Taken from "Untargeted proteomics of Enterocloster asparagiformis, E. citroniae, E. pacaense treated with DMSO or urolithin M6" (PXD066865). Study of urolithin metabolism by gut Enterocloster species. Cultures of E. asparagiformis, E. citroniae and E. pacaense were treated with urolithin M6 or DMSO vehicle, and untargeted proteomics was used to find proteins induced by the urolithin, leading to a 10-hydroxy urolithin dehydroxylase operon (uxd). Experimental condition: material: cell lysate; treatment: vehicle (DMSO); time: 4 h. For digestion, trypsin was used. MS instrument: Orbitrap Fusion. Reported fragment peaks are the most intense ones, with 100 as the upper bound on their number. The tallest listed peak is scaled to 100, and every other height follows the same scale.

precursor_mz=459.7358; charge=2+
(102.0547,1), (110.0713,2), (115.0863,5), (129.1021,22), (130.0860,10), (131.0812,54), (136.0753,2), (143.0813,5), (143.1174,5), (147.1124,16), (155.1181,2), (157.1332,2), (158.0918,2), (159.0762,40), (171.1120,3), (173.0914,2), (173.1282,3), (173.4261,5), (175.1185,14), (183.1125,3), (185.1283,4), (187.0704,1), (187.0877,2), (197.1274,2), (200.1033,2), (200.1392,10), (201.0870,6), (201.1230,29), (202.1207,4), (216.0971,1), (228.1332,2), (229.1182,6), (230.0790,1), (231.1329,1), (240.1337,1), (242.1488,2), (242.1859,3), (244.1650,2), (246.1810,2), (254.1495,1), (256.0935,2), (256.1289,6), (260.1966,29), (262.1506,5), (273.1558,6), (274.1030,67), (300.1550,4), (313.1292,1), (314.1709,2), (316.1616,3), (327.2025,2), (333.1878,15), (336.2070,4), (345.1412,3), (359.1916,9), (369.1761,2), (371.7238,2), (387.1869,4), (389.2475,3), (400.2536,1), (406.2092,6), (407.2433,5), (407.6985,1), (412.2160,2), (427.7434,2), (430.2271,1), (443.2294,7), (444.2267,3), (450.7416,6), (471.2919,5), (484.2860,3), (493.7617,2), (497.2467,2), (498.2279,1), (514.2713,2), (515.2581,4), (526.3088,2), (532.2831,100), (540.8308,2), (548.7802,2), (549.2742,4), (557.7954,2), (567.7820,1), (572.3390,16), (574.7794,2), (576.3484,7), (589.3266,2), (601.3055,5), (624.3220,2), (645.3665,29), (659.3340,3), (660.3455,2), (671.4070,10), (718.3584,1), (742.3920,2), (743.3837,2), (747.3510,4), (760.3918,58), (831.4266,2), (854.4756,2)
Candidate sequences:
  SADIAQASR: 99%
Modifications: none
Elemental formula: C36H63N13O15
Error: +0.4 ppm
Intensity explained: 60%
Cleavages seen: 7 of 8
Protein: Molybdopterin molybdenumtransferase (CLOSTASPAR_03148, C0D1L0)
Neutral mass: 917.457 Da
Matched peaks:
y1: 175.1185
y2: 262.1506
y3: 333.1878
y5: 532.2831
y6: 645.3665
y7: 760.3918
y8: 831.4266
b2: 159.0762
b3: 274.1030
b4: 387.1869
y1-NH3: 158.0918
y3-NH3: 316.1616
y5-H2O: 514.2713
y5-NH3: 515.2581
b3-H2O: 256.0935
b4-H2O: 369.1761
a2: 131.0812
a4: 359.1916
int(IA-CO): 157.1332
int(IA): 185.1283
int(AD): 187.0704
int(AQ): 200.1033
int(DI-CO): 201.1230
int(DI): 229.1182
int(ADI): 300.1550